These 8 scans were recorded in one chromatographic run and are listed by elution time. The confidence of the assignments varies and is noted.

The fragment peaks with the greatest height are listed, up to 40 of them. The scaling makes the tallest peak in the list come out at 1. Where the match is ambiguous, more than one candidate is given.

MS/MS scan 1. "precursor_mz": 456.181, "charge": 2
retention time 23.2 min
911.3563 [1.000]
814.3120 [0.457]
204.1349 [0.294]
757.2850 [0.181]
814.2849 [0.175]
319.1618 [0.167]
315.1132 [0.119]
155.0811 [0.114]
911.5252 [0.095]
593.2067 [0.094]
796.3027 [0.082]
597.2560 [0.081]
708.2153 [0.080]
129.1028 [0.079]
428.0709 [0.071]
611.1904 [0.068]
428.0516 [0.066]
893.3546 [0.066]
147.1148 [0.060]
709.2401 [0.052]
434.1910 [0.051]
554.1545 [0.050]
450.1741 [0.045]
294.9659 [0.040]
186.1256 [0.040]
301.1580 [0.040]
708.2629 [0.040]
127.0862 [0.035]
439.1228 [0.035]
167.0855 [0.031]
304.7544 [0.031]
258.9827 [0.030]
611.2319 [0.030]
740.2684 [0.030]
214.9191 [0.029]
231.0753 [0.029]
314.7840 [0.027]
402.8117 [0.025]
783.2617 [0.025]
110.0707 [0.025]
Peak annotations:
| m/z | ion |
|---|---|
| 147.1148 | y1 +K |
| 204.1349 | y2 +G |
| 319.1618 | y3 +D |
| 593.2067 | b5 |
| 129.1028 | y1-H2O |
| 186.1256 | y2-H2O |
| 911.3563 | precursor |
Best candidate: DC(cam)GIM(ox)DGK [tentative]

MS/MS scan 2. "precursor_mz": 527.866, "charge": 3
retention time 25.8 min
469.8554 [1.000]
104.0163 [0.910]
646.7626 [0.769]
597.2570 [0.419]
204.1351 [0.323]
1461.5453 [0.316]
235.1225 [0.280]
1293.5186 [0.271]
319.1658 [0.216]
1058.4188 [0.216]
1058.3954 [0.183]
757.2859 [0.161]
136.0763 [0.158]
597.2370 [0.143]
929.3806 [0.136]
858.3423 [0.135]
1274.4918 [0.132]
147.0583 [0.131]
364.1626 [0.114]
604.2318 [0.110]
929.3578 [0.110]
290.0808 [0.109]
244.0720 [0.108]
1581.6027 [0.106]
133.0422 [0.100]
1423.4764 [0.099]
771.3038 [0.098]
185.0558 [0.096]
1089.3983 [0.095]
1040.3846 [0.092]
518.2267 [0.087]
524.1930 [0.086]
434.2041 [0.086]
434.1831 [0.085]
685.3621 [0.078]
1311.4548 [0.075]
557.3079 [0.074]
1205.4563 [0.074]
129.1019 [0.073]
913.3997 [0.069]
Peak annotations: nothing assigned
Best candidate: unidentified

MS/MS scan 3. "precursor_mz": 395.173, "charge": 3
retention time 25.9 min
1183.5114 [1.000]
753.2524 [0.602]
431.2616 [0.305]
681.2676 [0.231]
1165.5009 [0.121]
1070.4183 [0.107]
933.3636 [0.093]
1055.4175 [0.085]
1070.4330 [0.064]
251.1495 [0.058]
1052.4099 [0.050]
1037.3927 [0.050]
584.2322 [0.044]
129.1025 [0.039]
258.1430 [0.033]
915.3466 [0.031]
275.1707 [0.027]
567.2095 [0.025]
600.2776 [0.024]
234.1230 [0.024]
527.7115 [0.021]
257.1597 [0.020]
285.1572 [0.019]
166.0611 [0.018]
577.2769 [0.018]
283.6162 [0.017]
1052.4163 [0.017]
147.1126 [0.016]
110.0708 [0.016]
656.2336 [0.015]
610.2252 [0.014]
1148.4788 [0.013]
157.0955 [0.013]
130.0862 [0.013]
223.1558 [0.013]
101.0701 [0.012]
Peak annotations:
| m/z | ion |
|---|---|
| 147.1126 | y1 +K |
| 275.1707 | y2 +Q |
| 527.7115 | y8++ |
| 129.1025 | y1-H2O |
| 130.0862 | y1-NH3 |
| 257.1597 | y2-H2O |
| 258.1430 | y2-NH3 |
| 1037.3927 | y8-NH3 |
| 101.0701 | imm Q |
Best candidate: KNEEM(ox)MEQK as its M+1 isotope [leaning]

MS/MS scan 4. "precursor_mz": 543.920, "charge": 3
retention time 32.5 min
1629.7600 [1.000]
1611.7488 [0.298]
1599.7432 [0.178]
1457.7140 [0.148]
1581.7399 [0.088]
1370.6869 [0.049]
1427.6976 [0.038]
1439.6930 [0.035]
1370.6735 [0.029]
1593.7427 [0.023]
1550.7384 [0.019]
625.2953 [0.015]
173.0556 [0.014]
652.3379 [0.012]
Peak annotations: nothing assigned
Best candidate: no reliable match

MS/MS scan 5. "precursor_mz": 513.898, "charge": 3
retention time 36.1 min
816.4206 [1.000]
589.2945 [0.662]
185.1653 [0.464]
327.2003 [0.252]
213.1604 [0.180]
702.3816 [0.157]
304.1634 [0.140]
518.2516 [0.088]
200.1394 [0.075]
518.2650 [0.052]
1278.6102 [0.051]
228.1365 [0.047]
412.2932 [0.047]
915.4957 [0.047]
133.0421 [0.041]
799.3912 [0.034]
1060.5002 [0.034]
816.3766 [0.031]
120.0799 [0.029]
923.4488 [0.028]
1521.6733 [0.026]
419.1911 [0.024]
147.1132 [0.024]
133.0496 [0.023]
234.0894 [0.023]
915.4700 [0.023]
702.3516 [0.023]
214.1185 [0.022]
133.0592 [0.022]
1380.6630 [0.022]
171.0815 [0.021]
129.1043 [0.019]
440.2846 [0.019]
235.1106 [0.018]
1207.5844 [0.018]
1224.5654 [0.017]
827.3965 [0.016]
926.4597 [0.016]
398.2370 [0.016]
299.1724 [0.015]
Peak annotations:
| m/z | ion |
|---|---|
| 147.1132 | y1 +K |
| 923.4488 | y8 |
| 1060.5002 | y9 +H |
| 1207.5844 | y10 +F |
| 1278.6102 | y11 +A |
| 133.0421 | a1 |
| 234.0894 | a2 |
| 120.0799 | imm F |
Best candidate: C(cam)TAFHDNEGTFLK [fairly confident]
Theoretical neutral mass: 1538.6824 Da

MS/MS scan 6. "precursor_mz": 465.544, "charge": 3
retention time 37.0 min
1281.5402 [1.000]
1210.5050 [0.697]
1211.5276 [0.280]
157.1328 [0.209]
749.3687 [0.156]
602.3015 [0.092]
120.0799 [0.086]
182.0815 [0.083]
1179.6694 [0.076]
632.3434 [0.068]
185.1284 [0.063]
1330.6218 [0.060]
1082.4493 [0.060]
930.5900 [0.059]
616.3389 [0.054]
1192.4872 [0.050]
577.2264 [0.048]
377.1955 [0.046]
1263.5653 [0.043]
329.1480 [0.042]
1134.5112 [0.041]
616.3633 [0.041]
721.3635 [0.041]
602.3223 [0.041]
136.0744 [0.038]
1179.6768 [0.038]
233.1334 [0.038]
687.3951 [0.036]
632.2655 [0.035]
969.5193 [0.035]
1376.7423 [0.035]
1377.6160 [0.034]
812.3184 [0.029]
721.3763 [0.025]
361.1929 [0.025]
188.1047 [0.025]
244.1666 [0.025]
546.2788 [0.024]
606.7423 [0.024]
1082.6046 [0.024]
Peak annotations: nothing assigned
Best candidate: no reliable match

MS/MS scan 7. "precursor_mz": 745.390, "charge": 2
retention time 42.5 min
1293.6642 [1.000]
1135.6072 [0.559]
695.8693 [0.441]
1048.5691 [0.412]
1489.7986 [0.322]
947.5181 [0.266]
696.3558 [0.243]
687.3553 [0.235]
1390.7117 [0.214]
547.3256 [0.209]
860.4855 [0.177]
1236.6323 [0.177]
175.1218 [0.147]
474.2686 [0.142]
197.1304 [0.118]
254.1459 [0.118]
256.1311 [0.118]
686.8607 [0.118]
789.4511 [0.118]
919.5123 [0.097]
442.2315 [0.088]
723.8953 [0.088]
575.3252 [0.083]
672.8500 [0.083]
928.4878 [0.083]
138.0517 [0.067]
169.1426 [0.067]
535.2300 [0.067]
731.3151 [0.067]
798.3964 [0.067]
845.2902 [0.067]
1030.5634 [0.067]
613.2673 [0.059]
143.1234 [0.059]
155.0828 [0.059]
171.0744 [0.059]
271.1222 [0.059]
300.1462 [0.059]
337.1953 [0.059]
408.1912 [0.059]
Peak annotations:
| m/z | ion |
|---|---|
| 175.1218 | y1 +R |
| 474.2686 | y4 +GLT(fo) |
| 575.3252 | y5 +T |
| 789.4511 | y7 +TL |
| 860.4855 | y8 +A |
| 947.5181 | y9 +S |
| 1048.5691 | y10 +T |
| 1135.6072 | y11 +S |
| 1236.6323 | y12 +T |
| 1293.6642 | y13 +G |
| 1390.7117 | y14 +P |
| 695.8693 | y14++ |
| 197.1304 | b2 +VP |
| 254.1459 | b3 +G |
| 442.2315 | b5 +TS |
| 1030.5634 | y10-H2O |
| 686.8607 | y14-H2O++ |
| 687.3553 | y14-NH3++ |
| 1489.7986 | precursor |
| 155.0828 | internal-PG |
| 256.1311 | internal-PGT |
Best candidate: VPGTSTSATLTGLT(fo)R [leaning]; VPGTSTSAT(fo)LTGLTR [doubtful]
The doubt is over which residue is modified.

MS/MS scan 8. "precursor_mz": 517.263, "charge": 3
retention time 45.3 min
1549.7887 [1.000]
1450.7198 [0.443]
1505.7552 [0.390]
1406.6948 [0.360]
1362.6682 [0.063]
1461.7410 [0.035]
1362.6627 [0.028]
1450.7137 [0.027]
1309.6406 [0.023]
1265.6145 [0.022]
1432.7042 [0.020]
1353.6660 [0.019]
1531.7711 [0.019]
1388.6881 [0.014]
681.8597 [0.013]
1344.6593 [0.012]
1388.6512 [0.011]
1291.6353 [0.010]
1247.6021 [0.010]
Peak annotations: nothing assigned
Best candidate: no confident match

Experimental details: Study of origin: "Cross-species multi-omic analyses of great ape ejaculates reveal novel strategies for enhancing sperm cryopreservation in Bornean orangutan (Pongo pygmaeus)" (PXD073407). Organisms in this study: Pan troglodytes and Pongo pygmaeus. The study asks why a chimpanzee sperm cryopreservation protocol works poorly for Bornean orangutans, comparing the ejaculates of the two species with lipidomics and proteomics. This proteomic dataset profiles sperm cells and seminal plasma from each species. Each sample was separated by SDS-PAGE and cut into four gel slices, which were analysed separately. Conditions of this sample: material: seminal plasma. Digestion protease: trypsin. Spectra were acquired on Orbitrap Fusion.